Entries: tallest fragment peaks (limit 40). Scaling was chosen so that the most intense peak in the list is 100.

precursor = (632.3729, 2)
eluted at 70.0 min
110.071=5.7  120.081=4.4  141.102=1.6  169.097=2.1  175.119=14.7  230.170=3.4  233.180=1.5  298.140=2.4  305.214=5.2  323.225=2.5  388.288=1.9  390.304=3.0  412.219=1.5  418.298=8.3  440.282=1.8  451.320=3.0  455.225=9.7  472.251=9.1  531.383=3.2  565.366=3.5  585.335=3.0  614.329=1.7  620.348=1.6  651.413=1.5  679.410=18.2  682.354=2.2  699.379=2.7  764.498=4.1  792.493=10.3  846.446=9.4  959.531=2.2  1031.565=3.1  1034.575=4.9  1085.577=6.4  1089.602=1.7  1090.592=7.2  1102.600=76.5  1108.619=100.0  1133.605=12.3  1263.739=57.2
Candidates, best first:
1. [TMTpro]-LFNIPAER: 99%
PTMs: a TMTpro tag on the N-terminus
Precursor error: +0.4 ppm
Fragment annotation:
- F immonium, 120.08
- y1, 175.12
- internal-PAE, 298.14
- cleaved tag, 305.21
- a1, 390.30
- b1, 418.30
- y4-NH3, 455.23
- y4, 472.25
- b2, 565.37
- y5, 585.34
- a3, 651.41
- b3, 679.41
- y6-NH3, 682.35
- y6, 699.38
- a4, 764.50
- b4, 792.49
- y7, 846.45
- prec, 1263.74

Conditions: Origin (species): Rattus norvegicus. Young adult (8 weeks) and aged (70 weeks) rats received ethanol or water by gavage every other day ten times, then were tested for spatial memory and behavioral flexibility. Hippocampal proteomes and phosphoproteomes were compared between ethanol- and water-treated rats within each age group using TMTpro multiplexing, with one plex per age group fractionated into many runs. Digested with trypsin. Instrument of acquisition: Q Exactive HF.